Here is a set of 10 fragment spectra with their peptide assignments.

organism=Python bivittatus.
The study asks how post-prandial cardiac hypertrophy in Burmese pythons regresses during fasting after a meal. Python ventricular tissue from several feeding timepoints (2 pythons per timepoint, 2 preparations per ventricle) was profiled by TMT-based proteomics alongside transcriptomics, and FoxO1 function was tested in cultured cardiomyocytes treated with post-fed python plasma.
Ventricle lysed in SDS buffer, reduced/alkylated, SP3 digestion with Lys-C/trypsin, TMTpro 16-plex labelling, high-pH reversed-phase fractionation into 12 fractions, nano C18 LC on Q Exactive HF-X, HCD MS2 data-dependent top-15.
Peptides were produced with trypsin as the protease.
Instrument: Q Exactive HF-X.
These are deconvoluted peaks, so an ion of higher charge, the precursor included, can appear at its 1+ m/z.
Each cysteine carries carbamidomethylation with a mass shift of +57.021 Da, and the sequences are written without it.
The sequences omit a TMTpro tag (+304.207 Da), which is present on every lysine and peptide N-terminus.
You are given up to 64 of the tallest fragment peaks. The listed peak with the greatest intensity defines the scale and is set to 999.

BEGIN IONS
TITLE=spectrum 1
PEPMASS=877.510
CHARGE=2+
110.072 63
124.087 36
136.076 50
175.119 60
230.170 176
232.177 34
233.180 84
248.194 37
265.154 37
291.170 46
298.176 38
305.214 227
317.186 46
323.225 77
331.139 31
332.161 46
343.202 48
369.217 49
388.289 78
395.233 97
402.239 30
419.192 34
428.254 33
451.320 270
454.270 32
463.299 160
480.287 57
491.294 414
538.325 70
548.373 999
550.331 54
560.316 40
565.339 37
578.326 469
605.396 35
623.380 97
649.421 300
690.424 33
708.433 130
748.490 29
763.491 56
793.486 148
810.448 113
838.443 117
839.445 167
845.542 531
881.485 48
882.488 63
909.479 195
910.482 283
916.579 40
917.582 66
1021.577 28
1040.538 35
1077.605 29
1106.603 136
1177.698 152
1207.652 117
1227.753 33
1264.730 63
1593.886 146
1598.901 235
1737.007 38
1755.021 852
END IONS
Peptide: WSPYAPVTPK
Confidence in the match: confident, 99%
Lower-ranked matches: n/a
Modifications: only the fixed ones
Elemental formula: C72[13C]14H130N14[15N]4O20
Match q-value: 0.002
Source protein: E3 ubiquitin-protein ligase XIAP (XIAP, A0A9F5IUR5)
Peak labels:
* 451.320 = y1
* 548.373 = y2
* 649.421 = y3
* 748.490 = y4
* 845.542 = y5
* 916.579 = y6
* 491.294 = b1
* 578.326 = b2
* 838.443 = b4
* 909.479 = b5
* 560.316 = b2-H2O
* 463.299 = a1
* 550.331 = a2
* 810.448 = a4
* 881.485 = a5
* 298.176 = int. PVT
* 332.161 = int. PYA
* 419.192 = int. SPYA
* 136.076 = imm Y
* 305.214 = tag ion

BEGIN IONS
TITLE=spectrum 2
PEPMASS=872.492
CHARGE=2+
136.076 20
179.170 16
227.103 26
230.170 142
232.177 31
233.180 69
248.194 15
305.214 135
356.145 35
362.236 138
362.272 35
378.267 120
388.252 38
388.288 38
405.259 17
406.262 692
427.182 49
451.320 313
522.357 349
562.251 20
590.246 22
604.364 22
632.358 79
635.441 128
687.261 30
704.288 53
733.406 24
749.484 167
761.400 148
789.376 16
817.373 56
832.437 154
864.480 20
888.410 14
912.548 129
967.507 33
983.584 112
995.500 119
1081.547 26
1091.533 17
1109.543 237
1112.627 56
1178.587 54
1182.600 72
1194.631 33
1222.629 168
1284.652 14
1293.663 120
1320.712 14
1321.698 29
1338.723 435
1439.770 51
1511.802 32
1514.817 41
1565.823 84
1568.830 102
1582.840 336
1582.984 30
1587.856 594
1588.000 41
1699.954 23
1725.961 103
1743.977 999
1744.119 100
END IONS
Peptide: TPEEAYNIAK
Confidence in the match: confident, 99%
Lower-ranked matches: n/a
Modifications: only the fixed ones
Elemental formula: C66[13C]14H128N14[15N]4O24
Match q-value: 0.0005
Source protein: Succinate--CoA ligase [ADP-forming] subunit beta, mitochondrial (SUCLA2, A0A9F2QYR6)
Peak labels:
* 451.320 = y1
* 522.357 = y2
* 635.441 = y3
* 749.484 = y4
* 912.548 = y5
* 983.584 = y6
* 1112.627 = y7
* 1338.723 = y9
* 406.262 = b1
* 632.358 = b3
* 761.400 = b4
* 832.437 = b5
* 995.500 = b6
* 1109.543 = b7
* 1222.629 = b8
* 1293.663 = b9
* 1320.712 = y9-H2O
* 1321.698 = y9-NH3
* 1091.533 = b7-H2O
* 378.267 = a1
* 604.364 = a3
* 733.406 = a4
* 967.507 = a6
* 1081.547 = a7
* 1194.631 = a8
* 1743.977 = precursor
* 227.103 = int. PE
* 356.145 = int. PEE
* 427.182 = int. PEEA
* 590.246 = int. PEEAY
* 704.288 = int. PEEAYN
* 136.076 = imm Y
* 305.214 = tag ion

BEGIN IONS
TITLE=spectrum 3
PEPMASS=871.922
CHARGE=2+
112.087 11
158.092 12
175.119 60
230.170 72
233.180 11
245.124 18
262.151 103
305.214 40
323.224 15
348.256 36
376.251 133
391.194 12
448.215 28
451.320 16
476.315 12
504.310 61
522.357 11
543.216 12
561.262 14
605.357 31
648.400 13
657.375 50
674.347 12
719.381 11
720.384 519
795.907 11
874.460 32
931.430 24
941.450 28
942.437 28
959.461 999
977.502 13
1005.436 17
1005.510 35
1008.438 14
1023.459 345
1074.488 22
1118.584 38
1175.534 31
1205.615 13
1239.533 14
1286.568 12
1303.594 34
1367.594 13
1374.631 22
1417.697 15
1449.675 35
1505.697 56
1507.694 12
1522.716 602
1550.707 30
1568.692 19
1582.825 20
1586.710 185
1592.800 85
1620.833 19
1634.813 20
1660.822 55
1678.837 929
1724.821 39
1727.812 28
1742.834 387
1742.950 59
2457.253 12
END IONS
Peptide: AQTDPGMISM[Oxidation]ESR
Confidence in the match: confident, 99%
Lower-ranked matches: n/a
Modifications: oxidation on M10
Elemental formula: C64[13C]7H120N18[15N]2O26S2
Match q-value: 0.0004
Source protein: Synaptopodin-2 (SYNPO2, A0A9F2R280)
Peak labels:
* 175.119 = y1
* 262.151 = y2
* 391.194 = y3
* 1023.459 = y9
* 1239.533 = y11
* 1367.594 = y12
* 376.251 = b1
* 504.310 = b2
* 605.357 = b3
* 720.384 = b4
* 874.460 = b6
* 1118.584 = b8
* 1205.615 = b9
* 158.092 = y1-NH3
* 245.124 = y2-NH3
* 561.262 = y5-CH4SO
* 674.347 = y6-CH4SO
* 959.461 = y9-CH4SO
* 1074.488 = y10-CH4SO
* 1175.534 = y11-CH4SO
* 1303.594 = y12-CH4SO
* 1417.697 = b11-CH4SO
* 1550.707 = b12-H2O
* 348.256 = a1
* 476.315 = a2
* 1742.834 = precursor
* 112.087 = imm R-NH3
* 305.214 = tag ion

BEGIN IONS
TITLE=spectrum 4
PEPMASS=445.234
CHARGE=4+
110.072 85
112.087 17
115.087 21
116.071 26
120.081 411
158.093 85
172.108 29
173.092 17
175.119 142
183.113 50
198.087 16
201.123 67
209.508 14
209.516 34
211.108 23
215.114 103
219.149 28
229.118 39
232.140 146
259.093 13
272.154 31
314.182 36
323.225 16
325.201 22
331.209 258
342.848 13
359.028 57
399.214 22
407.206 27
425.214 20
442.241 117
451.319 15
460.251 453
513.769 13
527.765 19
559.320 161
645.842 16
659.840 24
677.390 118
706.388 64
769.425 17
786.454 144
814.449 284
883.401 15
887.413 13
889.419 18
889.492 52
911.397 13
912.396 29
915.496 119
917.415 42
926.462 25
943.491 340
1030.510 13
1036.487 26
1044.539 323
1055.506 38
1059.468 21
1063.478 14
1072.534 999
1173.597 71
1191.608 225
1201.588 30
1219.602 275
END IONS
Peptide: RSEHEEFVEVGR
Confidence in the match: confident, 99%
Lower-ranked matches: n/a
Modifications: only the fixed ones
Elemental formula: C70[13C]7H121N21[15N]2O25
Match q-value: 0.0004
Source protein: cAMP-dependent protein kinase type I-alpha regulatory subunit (PRKAR1A, A0A9F2KTU5)
Peak labels:
* 175.119 = y1
* 232.140 = y2
* 331.209 = y3
* 460.251 = y4
* 559.320 = y5
* 706.388 = y6
* 677.390 = b3
* 814.449 = b4
* 272.154 = b4 3+
* 943.491 = b5
* 1072.534 = b6
* 1219.602 = b7
* 407.206 = b7 3+
* 659.840 = b8 2+
* 158.093 = y1-NH3
* 215.114 = y2-NH3
* 314.182 = y3-NH3
* 442.241 = y4-H2O
* 399.214 = b4-NH3 2+
* 926.462 = b5-NH3
* 1055.506 = b6-NH3
* 527.765 = b6-H2O 2+
* 1201.588 = b7-H2O
* 786.454 = a4
* 915.496 = a5
* 1044.539 = a6
* 1191.608 = a7
* 201.123 = int. VE-CO
* 211.108 = int. VE-H2O
* 229.118 = int. VE
* 259.093 = int. EE
* 110.072 = imm H
* 112.087 = imm R-NH3
* 120.081 = imm F

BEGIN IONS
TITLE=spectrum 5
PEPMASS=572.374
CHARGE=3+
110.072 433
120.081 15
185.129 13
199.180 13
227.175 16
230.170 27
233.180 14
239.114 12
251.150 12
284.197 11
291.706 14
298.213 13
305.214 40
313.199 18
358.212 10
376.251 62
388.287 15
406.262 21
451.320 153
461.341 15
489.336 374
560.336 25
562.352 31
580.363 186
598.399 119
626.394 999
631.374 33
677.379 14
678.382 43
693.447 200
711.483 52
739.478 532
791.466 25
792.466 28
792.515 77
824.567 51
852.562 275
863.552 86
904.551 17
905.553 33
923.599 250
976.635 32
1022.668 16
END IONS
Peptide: ALHLLAVLEK
Confidence in the match: confident, 99%
Lower-ranked matches: n/a
Modifications: only the fixed ones
Elemental formula: C68[13C]14H141N15[15N]4O19
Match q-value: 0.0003
Source protein: CCR4-NOT transcription complex subunit 10 (CNOT10, A0A9F5J4M0)
Peak labels:
* 451.320 = y1
* 580.363 = y2
* 693.447 = y3
* 792.515 = y4
* 863.552 = y5
* 976.635 = y6
* 376.251 = b1
* 489.336 = b2
* 626.394 = b3
* 739.478 = b4
* 852.562 = b5
* 923.599 = b6
* 1022.668 = b7
* 562.352 = y2-H2O
* 461.341 = a2
* 598.399 = a3
* 711.483 = a4
* 824.567 = a5
* 185.129 = int. LA
* 199.180 = int. LL-CO
* 227.175 = int. LL
* 251.150 = int. LH
* 284.197 = int. LAV
* 298.213 = int. LLA
* 110.072 = imm H
* 305.214 = tag ion

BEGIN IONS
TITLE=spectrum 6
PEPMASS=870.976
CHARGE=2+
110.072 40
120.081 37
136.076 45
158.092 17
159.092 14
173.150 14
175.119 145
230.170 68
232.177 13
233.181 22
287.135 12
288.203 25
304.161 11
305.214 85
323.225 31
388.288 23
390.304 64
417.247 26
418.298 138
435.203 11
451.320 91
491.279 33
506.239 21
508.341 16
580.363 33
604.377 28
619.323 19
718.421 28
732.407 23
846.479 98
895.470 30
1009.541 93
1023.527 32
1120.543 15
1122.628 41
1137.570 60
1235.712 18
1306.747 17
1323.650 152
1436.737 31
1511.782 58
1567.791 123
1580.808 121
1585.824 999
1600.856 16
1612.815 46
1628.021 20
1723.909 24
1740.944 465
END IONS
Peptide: LWNQYLLAMER
Confidence in the match: confident, 99%
Lower-ranked matches: n/a
Modifications: only the fixed ones
Elemental formula: C74[13C]7H126N18[15N]2O20S
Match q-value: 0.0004
Source protein: Spliceosome associated factor 3, U4/U6 recycling protein (SART3, A0A9F2R256)
Peak labels:
* 175.119 = y1
* 304.161 = y2
* 435.203 = y3
* 506.239 = y4
* 619.323 = y5
* 732.407 = y6
* 895.470 = y7
* 1023.527 = y8
* 1137.570 = y9
* 1323.650 = y10
* 418.298 = b1
* 604.377 = b2
* 718.421 = b3
* 846.479 = b4
* 1009.541 = b5
* 1122.628 = b6
* 1235.712 = b7
* 1306.747 = b8
* 158.092 = y1-NH3
* 287.135 = y2-NH3
* 1120.543 = y9-NH3
* 390.304 = a1
* 1740.944 = precursor
* 136.076 = imm Y
* 159.092 = imm W
* 305.214 = tag ion

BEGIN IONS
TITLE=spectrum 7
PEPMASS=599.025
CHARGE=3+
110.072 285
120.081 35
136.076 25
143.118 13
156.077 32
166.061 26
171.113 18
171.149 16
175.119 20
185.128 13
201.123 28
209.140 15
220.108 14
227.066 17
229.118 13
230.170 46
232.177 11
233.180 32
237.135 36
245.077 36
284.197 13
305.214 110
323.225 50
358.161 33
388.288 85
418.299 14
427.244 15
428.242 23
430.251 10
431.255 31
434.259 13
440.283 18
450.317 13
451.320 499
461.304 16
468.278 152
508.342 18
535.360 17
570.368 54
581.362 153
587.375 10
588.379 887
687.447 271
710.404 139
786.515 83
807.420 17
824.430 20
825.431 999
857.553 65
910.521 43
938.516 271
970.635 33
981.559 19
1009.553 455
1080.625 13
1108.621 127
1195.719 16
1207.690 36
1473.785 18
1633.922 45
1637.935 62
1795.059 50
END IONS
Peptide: YLEDIAVVHK
Confidence in the match: confident, 99%
Lower-ranked matches: n/a
Modifications: only the fixed ones
Elemental formula: C71[13C]14H137N15[15N]4O22
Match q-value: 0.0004
Source protein: Proline-rich AKT1 substrate 1 (AKT1S1, A0A9F2WEN3)
Peak labels:
* 451.320 = y1
* 588.379 = y2
* 687.447 = y3
* 786.515 = y4
* 857.553 = y5
* 970.635 = y6
* 468.278 = b1
* 581.362 = b2
* 710.404 = b3
* 825.431 = b4
* 938.516 = b5
* 1009.553 = b6
* 1108.621 = b7
* 1207.690 = b8
* 570.368 = y2-H2O
* 807.420 = b4-H2O
* 440.283 = a1
* 910.521 = a5
* 981.559 = a6
* 1080.625 = a7
* 1795.059 = precursor
* 143.118 = int. AV-CO
* 171.113 = int. AV
* 185.128 = int. IA
* 201.123 = int. DI-CO
* 209.140 = int. VH-CO
* 227.066 = int. ED-H2O
* 229.118 = int. DI
* 237.135 = int. VH
* 245.077 = int. ED
* 284.197 = int. IAV
* 358.161 = int. LED
* 110.072 = imm H
* 136.076 = imm Y
* 305.214 = tag ion

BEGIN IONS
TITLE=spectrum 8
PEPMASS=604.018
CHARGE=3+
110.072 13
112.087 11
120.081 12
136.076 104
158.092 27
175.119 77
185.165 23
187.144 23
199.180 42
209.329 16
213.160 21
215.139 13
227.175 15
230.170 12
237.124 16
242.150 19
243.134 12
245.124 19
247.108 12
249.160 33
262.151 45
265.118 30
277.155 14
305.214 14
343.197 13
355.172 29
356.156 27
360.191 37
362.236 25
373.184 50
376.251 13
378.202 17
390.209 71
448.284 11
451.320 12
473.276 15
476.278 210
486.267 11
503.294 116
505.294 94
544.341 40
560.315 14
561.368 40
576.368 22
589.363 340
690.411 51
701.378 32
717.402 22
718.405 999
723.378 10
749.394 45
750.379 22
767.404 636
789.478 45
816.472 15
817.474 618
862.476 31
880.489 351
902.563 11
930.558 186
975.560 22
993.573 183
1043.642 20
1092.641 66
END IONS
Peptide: GNLEVLLYTIQSR
Confidence in the match: confident, 99%
Lower-ranked matches: n/a
Modifications: only the fixed ones
Elemental formula: C75[13C]7H137N19[15N]2O24
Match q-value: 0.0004
Source protein: Spectrin beta chain, erythrocytic-like (LOC103067093, A0A9F2WA83)
Peak labels:
* 175.119 = y1
* 262.151 = y2
* 390.209 = y3
* 503.294 = y4
* 767.404 = y6
* 880.489 = y7
* 993.573 = y8
* 1092.641 = y9
* 362.236 = b1
* 476.278 = b2
* 589.363 = b3
* 718.405 = b4
* 817.474 = b5
* 930.558 = b6
* 1043.642 = b7
* 158.092 = y1-NH3
* 245.124 = y2-NH3
* 373.184 = y3-NH3
* 486.267 = y4-NH3
* 749.394 = y6-H2O
* 750.379 = y6-NH3
* 862.476 = y7-H2O
* 975.560 = y8-H2O
* 701.378 = b4-NH3
* 448.284 = a2
* 561.368 = a3
* 690.411 = a4
* 789.478 = a5
* 902.563 = a6
* 185.165 = int. VL-CO
* 187.144 = int. TI-CO
* 199.180 = int. LL-CO
* 213.160 = int. VL
* 215.139 = int. TI
* 227.175 = int. LL
* 237.124 = int. YT-CO
* 242.150 = int. IQ
* 243.134 = int. LE
* 247.108 = int. YT-H2O
* 249.160 = int. LY-CO
* 265.118 = int. YT
* 277.155 = int. LY
* 343.197 = int. TIQ
* 360.191 = int. LYT-H2O
* 378.202 = int. LYT
* 112.087 = imm R-NH3
* 136.076 = imm Y
* 305.214 = tag ion

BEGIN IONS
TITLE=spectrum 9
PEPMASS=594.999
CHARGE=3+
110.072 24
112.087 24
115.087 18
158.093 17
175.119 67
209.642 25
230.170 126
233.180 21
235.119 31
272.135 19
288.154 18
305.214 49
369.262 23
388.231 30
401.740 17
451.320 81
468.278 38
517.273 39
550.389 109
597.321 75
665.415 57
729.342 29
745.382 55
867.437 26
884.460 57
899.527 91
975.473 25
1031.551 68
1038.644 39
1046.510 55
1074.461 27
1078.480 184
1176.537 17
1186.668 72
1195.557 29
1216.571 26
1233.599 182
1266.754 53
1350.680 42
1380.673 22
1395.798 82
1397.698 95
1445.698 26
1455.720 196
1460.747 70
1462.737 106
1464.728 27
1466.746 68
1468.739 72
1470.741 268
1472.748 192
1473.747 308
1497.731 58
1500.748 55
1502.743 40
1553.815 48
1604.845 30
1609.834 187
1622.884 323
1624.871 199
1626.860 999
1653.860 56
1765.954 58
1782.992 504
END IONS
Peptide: YEMRPHDVK
Confidence in the match: fairly confident, 90%
Lower-ranked matches: n/a
Modifications: only the fixed ones
Elemental formula: C67[13C]14H129N17[15N]4O21S
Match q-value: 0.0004
Source protein: D-beta-hydroxybutyrate dehydrogenase, mitochondrial (BDH1, A0A9F5JFF0)
Peak labels:
* 451.320 = y1
* 550.389 = y2
* 665.415 = y3
* 401.740 = y4 2+
* 899.527 = y5
* 1186.668 = y7
* 468.278 = b1
* 597.321 = b2
* 884.460 = b4
* 1233.599 = b7
* 867.437 = b4-NH3
* 1216.571 = b7-NH3
* 1782.992 = precursor
* 110.072 = imm H
* 112.087 = imm R-NH3
* 305.214 = tag ion

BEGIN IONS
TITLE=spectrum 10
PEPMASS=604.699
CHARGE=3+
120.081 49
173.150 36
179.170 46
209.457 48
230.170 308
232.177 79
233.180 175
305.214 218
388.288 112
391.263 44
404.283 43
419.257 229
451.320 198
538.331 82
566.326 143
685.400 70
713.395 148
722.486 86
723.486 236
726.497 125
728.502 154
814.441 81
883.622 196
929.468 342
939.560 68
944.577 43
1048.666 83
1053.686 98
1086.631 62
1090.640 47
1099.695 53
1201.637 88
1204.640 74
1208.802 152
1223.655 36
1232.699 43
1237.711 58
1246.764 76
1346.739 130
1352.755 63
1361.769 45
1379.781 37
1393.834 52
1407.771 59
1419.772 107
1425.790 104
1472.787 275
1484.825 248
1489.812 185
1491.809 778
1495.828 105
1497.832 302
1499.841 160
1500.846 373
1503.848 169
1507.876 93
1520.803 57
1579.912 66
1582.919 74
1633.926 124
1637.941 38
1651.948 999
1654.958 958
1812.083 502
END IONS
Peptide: NFFTDKK
Confidence in the match: confident, 99%
Lower-ranked matches: n/a
Modifications: only the fixed ones
Elemental formula: C66[13C]21H137N13[15N]6O21
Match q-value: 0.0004
Source protein: Calnexin (CANX, A0A9F5N0B8)
Peak labels:
* 451.320 = y1
* 883.622 = y2
* 1099.695 = y4
* 1246.764 = y5
* 1393.834 = y6
* 419.257 = b1
* 566.326 = b2
* 713.395 = b3
* 814.441 = b4
* 929.468 = b5
* 1361.769 = b6
* 391.263 = a1
* 538.331 = a2
* 685.400 = a3
* 1812.083 = precursor
* 120.081 = imm F
* 305.214 = tag ion